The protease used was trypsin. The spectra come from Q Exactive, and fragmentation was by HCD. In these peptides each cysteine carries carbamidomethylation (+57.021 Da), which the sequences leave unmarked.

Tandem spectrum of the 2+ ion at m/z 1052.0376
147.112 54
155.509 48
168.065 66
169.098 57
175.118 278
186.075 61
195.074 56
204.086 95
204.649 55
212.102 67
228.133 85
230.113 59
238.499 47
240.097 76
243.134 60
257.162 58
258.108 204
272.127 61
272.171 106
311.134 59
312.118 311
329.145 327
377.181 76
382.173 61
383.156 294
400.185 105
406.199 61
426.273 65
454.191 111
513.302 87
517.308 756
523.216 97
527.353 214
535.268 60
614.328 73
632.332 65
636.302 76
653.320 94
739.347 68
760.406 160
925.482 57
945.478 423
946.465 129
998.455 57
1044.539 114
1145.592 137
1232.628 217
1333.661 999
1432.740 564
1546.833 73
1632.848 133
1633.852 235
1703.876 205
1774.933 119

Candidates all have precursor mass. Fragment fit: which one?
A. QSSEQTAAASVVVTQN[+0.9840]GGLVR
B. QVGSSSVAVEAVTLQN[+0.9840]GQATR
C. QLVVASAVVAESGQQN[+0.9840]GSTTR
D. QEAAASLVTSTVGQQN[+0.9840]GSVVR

D. How many b and y ions does each candidate match? 1 for A, 2 for B, 2 for C and 16 for D.

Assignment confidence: 99%
Assignments:
175.118	y1
517.308	y5
632.332	y6
760.406	y7
945.478	y9
1044.539	y10
1145.592	y11
1232.628	y12
1333.661	y13
1432.740	y14
1632.848	y16
1703.876	y17
1774.933	y18
258.108	b2
329.145	b3
400.185	b4
257.162	y2-NH3
614.328	y6-H2O
240.097	b2-H2O
311.134	b3-H2O
312.118	b3-NH3
382.173	b4-H2O
383.156	b4-NH3
454.191	b5-NH3
653.320	b7-H2O
230.113	a2
1633.852	y16 13C